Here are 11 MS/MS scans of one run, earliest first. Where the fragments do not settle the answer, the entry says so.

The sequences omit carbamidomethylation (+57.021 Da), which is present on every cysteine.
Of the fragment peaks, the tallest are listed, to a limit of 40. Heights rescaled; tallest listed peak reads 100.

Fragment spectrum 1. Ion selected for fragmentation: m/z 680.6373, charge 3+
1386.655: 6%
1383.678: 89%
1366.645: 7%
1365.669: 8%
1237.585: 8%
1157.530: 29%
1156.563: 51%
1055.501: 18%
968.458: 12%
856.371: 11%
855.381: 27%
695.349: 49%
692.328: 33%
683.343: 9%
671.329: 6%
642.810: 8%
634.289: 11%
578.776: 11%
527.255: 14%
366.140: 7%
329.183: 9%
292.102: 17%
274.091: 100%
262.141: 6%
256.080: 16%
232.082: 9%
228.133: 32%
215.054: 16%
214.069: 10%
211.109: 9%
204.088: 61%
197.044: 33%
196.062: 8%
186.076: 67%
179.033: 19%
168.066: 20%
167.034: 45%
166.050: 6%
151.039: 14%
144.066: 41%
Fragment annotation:
HexNAc fragment	144.066
HexNAc-2H2O	168.066
HexNAc-H2O	186.076
HexNAc	204.088
b2-NH3+	211.109
b2+	228.133
y2+	262.141
NeuAc-H2O	274.091
NeuAc	292.102
b3+	329.183
HexHexNAc	366.140
y4+	527.255
y10++	578.776
y11-NH3++	634.289
y11++	642.810
b6-H2O+	671.329
Y0++	692.328
y6+	695.349
y7+	855.381
y8+	968.458
y9+	1055.501
y10+	1156.563
b11+	1237.585
Y0+	1383.678
Top hit: VQTSLCPAHQDK, carrying O-linked sugar of composition HexNAc1Hex1NeuAc1 (+656.228 Da) at an undetermined site
P(correct): 0.90

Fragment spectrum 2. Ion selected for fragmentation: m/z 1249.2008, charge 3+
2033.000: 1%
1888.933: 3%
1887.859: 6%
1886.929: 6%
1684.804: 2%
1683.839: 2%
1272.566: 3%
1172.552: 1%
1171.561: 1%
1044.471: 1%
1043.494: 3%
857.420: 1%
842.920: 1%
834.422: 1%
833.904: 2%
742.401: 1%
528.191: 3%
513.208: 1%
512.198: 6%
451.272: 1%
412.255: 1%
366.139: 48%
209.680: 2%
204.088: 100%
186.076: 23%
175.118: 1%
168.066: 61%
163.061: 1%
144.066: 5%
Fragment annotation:
HexNAc fragment	144.066
HexNAc-2H2O	168.066
y1+	175.118
HexNAc-H2O	186.076
HexNAc	204.088
HexHexNAc	366.139
b4+	412.255
y3+	451.272
HexHexNAcFuc	512.198
Hex2HexNAc	528.191
y5+	742.401
y6+	857.420
y8+	1043.494
y9+	1171.561
y10+	1272.566
Y0+	1683.839
Y1+	1886.929
Y1+Fuc+	2033.000
Top hit: LANLTQGEDQYYLR carrying about 2061 Da of N-glycan of unsettled composition, taking the precursor as the M+1 isotope peak
P(correct): 0.90

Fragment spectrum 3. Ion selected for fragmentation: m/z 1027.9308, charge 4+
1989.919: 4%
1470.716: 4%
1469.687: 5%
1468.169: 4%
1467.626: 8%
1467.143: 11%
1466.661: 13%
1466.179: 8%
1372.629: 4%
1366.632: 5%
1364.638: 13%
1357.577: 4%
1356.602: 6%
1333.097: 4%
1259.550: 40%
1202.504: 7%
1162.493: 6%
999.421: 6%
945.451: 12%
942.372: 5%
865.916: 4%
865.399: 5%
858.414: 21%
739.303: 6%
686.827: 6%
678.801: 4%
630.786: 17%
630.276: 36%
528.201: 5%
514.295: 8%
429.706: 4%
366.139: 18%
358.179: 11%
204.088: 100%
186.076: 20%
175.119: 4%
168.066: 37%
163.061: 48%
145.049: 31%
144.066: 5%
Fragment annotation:
HexNAc fragment	144.066
HexNAc-2H2O	168.066
y1+	175.119
HexNAc-H2O	186.076
HexNAc	204.088
int PLM(+15.99)	358.179
HexHexNAc	366.139
y7++	429.706
y4+	514.295
Hex2HexNAc	528.201
y11++	630.276
b11++	678.801
y12++	686.827
b6+	739.303
y7+	858.414
y15++	865.399
y8+	945.451
b8+	999.421
y10+	1162.493
y11+	1259.550
b11+	1356.602
Y0++	1364.638
y12+	1372.629
Y1++	1466.179
b12+	1469.687
y17+	1989.919
Top hit: N(+1378.48)ETQHEPYPLM(+15.99)LPGCSPSCPLER at M+2
P(correct): 0.90
Elemental formula: C167H264N34O79S3
Theoretical neutral mass: 4105.6848 Da
Matched intensity: 70%
Organism: Homo sapiens

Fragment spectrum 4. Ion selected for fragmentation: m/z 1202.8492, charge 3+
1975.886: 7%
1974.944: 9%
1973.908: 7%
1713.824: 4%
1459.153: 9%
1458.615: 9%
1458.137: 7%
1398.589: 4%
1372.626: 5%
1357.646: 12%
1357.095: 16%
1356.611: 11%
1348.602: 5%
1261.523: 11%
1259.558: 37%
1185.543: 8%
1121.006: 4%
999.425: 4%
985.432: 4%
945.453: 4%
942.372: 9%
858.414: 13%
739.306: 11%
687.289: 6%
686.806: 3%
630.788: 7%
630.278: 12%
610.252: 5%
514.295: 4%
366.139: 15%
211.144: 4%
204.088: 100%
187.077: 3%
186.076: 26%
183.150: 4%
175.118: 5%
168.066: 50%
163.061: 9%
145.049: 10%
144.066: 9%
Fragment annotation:
HexNAc fragment	144.066
HexNAc-2H2O	168.066
y1+	175.118
int PL-CO	183.150
HexNAc-H2O	186.076
HexNAc-H2O isotope	187.077
HexNAc	204.088
int PL	211.144
HexHexNAc	366.139
y4+	514.295
b5+	610.252
y11++	630.278
b6+	739.306
y7+	858.414
y8+	945.453
b8+	999.425
y11+	1259.558
Y0++	1356.611
y12+	1372.626
Y1++	1458.137
y15+	1713.824
y17+	1973.908
Top hit: N(+892.32)ETQHEPYPLMLPGCSPSCPLER at M+2
P(correct): 0.90
Elemental formula: C149H234N34O63S3
Theoretical neutral mass: 3603.5314 Da
Matched intensity: 71%
Organism: Homo sapiens

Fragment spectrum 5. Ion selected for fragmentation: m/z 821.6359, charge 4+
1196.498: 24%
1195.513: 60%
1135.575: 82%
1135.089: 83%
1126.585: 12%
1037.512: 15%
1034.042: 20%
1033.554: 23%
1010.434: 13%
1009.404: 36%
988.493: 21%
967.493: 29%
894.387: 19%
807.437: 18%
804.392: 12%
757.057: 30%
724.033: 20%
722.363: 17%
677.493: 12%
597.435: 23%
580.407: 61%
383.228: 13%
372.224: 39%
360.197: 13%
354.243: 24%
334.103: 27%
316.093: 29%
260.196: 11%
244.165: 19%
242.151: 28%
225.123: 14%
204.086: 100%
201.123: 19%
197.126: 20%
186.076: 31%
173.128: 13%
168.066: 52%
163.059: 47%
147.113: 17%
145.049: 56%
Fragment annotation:
y1+	147.113
HexNAc-2H2O	168.066
HexNAc-H2O	186.076
b2+	197.126
HexNAc	204.086
y2+	260.196
b4+	383.228
int PHPLYN	722.363
Y1+++	757.057
b9+	988.493
Y0++	1033.554
Y1++	1135.089
Top hit: VPVSHSFPHPLYN(+1216.42)MSLLK at M+1
P(correct): 0.90
Elemental formula: C143H224N26O59S
Theoretical neutral mass: 3281.5048 Da
Matched intensity: 35%
Organism: Homo sapiens

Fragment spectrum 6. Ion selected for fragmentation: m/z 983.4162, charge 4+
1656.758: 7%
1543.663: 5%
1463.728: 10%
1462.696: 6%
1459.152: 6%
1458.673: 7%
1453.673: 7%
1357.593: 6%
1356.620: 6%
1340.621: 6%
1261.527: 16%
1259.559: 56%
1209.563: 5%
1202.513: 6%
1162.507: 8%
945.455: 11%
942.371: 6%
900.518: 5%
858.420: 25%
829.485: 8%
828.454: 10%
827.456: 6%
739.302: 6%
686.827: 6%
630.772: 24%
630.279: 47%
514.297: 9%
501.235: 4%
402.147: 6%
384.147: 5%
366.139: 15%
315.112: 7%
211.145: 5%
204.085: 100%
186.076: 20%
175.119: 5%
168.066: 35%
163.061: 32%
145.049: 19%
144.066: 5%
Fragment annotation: -
Top hit: unidentified

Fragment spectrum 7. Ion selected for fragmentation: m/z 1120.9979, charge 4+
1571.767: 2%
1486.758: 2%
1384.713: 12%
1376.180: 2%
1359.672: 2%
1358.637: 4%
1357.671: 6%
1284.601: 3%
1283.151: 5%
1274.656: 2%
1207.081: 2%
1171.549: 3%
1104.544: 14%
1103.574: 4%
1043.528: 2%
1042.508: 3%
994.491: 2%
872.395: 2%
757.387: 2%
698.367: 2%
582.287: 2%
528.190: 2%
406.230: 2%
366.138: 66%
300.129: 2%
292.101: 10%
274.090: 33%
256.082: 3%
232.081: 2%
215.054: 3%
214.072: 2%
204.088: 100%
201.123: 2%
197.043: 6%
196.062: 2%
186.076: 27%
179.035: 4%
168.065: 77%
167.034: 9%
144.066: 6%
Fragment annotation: -
Top hit: unknown

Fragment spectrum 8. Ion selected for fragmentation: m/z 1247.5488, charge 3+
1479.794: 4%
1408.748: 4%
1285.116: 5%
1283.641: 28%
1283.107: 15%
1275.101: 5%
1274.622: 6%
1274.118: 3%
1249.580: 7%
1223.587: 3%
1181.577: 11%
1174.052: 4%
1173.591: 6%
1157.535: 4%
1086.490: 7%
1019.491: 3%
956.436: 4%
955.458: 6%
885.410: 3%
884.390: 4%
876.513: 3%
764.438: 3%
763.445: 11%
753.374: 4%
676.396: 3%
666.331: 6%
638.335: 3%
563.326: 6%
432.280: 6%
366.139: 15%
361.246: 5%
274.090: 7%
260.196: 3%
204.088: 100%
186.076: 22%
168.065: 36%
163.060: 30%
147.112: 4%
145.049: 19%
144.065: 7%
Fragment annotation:
HexNAc fragment	144.065
y1+	147.112
HexNAc-2H2O	168.065
HexNAc-H2O	186.076
HexNAc	204.088
y2+	260.196
y3+	361.246
HexHexNAc	366.139
y4+	432.280
y5+	563.326
b6+	666.331
y6+	676.396
b7+	753.374
y7+	763.445
y8+	876.513
b9+	955.458
b10+	1086.490
b11+	1157.535
Y0++	1181.577
Y1++	1283.107
Top hit: LAGTWHSMAMATNNISLMATLK, glycosylated (about 1378 Da of glycan, composition uncertain)
P(correct): 0.90

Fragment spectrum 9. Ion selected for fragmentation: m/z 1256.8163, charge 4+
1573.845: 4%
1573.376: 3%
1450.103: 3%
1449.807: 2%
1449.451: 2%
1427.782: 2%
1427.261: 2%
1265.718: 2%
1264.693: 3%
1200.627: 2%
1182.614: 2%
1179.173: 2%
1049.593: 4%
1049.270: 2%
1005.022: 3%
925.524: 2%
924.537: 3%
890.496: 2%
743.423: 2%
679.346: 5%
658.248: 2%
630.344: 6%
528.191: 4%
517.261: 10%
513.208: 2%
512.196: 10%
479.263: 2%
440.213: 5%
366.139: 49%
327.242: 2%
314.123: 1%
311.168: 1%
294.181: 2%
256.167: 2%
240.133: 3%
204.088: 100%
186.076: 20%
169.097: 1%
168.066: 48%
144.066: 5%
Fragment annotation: -
Top hit: none found

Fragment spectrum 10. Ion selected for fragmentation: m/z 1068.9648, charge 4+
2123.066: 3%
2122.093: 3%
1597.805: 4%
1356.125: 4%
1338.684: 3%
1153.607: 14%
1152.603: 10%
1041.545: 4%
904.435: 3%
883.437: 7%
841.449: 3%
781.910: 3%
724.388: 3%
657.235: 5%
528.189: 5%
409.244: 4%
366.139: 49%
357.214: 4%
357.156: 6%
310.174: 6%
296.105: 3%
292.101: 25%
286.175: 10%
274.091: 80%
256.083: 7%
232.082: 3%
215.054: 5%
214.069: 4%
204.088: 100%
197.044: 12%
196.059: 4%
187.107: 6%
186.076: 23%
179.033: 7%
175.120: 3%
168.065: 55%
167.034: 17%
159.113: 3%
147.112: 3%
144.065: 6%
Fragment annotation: -
Top hit: none found

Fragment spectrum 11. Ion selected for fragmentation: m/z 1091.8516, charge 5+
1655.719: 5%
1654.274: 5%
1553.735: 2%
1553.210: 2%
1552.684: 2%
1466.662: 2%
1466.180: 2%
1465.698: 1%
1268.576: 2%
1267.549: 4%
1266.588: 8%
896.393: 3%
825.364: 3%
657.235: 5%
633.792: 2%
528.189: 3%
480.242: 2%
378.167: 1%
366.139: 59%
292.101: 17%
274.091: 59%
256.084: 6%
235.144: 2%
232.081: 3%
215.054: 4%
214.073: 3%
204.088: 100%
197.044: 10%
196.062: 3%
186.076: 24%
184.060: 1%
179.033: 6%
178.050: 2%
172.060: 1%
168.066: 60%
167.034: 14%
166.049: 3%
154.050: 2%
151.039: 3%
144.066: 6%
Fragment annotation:
HexNAc fragment	144.066
HexNAc-2H2O	168.066
HexNAc-H2O	186.076
HexNAc	204.088
a2+	235.144
HexHexNAc	366.139
b3+	378.167
y4+	480.242
Hex2HexNAc	528.189
y11++	633.792
y7+	825.364
y8+	896.393
y11+	1266.588
Y0++	1552.684
Y1++	1654.274
Top hit: VYDPLYCESVHNFTLPSWATEDTMTK plus an N-glycan near 2351 Da; its composition is open
P(correct): 0.90

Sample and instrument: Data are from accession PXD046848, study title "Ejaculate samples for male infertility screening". The sample was taken from Homo sapiens. Conditions of this sample: material: whole ejaculate; clinical group: healthy normozoospermic fertile. Digestion protease: trypsin. Mass spectrometer used: Q Exactive HF.